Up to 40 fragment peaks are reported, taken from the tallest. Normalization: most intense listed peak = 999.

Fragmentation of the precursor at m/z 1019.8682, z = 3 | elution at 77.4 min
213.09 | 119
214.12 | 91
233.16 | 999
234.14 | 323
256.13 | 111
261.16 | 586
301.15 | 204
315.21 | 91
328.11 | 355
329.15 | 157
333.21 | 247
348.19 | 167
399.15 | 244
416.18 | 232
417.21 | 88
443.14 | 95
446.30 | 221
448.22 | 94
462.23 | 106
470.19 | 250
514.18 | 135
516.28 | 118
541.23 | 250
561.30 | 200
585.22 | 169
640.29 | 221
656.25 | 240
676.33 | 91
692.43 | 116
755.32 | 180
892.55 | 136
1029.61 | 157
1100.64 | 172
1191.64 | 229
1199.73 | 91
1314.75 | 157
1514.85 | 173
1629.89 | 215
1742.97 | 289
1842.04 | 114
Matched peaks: 234.14: y(2) | 333.21: y(3) | 446.30: y(4) | 692.43: y(6) | 892.55: y(8) | 1029.61: y(9) | 1100.64: y(10) | 1314.75: y(12) | 1514.85: y(14) | 1629.89: y(15) | 1742.97: y(16) | 1842.04: y(17) | 1191.64: y(23)(2+) | 261.16: b(2) | 348.19: b(3) | 462.23: b(4) | 561.30: b(5) | 676.33: b(6) | 315.21: y(3)-18 | 233.16: a(2) | 213.09: internal DP | 214.12: internal NV | 301.15: internal SNV | 328.11: internal DPD | 329.15: internal NVD | 399.15: internal PDDA | 416.18: internal SNVD | 443.14: internal DPDD | 470.19: internal PDDAA | 541.23: internal PDDAAA
Peptide call: FISNVDPDDAAAVLN(deam)SIDVAHSIFVLVSK - 98%
Modified residues: deamidation on N15
Calculated mass: 3056.5706 Da
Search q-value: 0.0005
Measured neutral mass: 3056.583 Da
Residues whose order the peaks leave open: F1-I2, P7-A12, S16-I17, D18-V19, S22-I23, F24-V25, S28-K29

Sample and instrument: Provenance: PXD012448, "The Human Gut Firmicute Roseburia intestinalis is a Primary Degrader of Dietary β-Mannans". This sample is of Roseburia intestinalis L1-82 origin. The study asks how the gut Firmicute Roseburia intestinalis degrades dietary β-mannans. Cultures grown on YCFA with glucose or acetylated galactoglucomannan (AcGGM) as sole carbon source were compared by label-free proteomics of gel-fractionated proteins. Sample conditions: strain: L1-82; genome: PRJNA30005; medium: YCFA with 0.5% glucose; time: mid-exponential phase. For digestion, trypsin was used. Recorded with HCD fragmentation (instrument: Q Exactive).